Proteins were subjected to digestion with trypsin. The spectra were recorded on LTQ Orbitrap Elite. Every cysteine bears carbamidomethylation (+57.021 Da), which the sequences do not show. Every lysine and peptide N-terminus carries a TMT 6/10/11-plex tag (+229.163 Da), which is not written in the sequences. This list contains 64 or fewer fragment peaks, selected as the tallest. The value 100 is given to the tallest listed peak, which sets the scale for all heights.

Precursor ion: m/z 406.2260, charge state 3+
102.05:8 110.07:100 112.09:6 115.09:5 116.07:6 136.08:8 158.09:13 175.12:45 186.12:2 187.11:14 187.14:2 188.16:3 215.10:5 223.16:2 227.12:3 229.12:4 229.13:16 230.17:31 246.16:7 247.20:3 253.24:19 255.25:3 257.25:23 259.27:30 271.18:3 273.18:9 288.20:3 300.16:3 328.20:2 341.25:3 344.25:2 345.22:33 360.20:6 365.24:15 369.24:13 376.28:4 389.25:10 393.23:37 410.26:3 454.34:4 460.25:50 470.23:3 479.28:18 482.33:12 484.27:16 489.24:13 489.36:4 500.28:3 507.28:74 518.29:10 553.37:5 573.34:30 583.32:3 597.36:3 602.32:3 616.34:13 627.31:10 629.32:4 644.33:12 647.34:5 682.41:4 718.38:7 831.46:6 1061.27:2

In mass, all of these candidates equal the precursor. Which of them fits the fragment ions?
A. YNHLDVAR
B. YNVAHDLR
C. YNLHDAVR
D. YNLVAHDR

Which one? A, YNHLDVAR.

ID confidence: 99%
Assignments:
110.07 → imm H
507.28 → b2
460.25 → y4
175.12 → y1
393.23 → b1
345.22 → y3
230.17 → intact tag
573.34 → y5
479.28 → a2
229.13 → y2-NH3
365.24 → a1
187.11 → int. DV-CO
158.09 → y1-NH3
616.34 → a3
644.33 → b3
627.31 → b3-NH3
136.08 → imm Y
246.16 → y2
112.09 → imm R-NH3
215.10 → int. DV
229.12 → int. LD
328.20 → y3-NH3